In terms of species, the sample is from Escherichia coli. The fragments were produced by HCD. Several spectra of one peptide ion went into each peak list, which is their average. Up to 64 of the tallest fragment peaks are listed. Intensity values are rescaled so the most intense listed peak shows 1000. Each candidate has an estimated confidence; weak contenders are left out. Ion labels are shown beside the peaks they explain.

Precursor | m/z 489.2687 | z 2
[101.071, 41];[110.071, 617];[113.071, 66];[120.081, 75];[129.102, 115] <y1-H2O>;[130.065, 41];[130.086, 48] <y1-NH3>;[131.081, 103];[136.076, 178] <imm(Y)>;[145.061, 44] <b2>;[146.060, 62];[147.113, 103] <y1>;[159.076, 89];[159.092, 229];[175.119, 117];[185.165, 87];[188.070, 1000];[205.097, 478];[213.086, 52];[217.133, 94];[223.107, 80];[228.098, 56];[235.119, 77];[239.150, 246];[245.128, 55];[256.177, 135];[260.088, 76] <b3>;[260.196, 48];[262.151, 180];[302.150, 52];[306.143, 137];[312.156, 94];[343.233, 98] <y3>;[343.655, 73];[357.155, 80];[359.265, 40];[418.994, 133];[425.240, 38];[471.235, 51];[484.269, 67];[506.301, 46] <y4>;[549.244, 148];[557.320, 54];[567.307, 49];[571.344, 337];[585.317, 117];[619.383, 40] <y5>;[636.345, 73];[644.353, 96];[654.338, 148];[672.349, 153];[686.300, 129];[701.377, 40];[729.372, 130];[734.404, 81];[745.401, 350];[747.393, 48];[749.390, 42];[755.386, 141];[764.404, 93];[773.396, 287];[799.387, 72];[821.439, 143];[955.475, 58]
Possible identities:
1) SGDVLYPVK 0.90
Modifications: none
Calculated monoisotopic mass: 976.5229 Da
Intensity explained: 9%
Cleavages seen: 6 of 8
Stretches of unproven order: S1-G2, P7-V8